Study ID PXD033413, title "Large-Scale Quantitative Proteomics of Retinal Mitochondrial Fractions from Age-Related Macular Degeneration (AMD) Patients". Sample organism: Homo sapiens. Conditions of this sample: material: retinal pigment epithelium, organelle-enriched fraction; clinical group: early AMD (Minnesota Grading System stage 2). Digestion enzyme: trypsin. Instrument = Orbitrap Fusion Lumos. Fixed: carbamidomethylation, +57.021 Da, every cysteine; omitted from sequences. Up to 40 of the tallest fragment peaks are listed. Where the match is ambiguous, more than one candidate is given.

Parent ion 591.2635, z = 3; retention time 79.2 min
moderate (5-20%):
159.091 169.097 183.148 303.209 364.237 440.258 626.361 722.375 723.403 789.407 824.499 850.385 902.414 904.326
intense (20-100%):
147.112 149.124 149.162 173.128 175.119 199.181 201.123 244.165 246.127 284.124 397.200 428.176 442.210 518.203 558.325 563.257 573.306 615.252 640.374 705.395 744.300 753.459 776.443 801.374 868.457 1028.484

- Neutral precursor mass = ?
  Evaluating 3 × (m/z − 1.00728) gives 1770.769 Da.

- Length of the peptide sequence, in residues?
  Its length is 14 residues.

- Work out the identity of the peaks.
  147.112	y_1
244.165	y_2
558.325	y_5
705.395	y_6
868.457	y_7
1028.484	y_8
518.203	b_4
615.252	b_5
744.300	b_6
904.326	b_7

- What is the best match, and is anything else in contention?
  RMDDPECYFNSLPK
Certainty: 99%
Apparently also in the isolation window: ILHLLTQEALSIHGVK (3+, m/z 591.35): b_3 364.237, y_4 440.258, y_6 640.374, y_7 753.459, y_8 824.499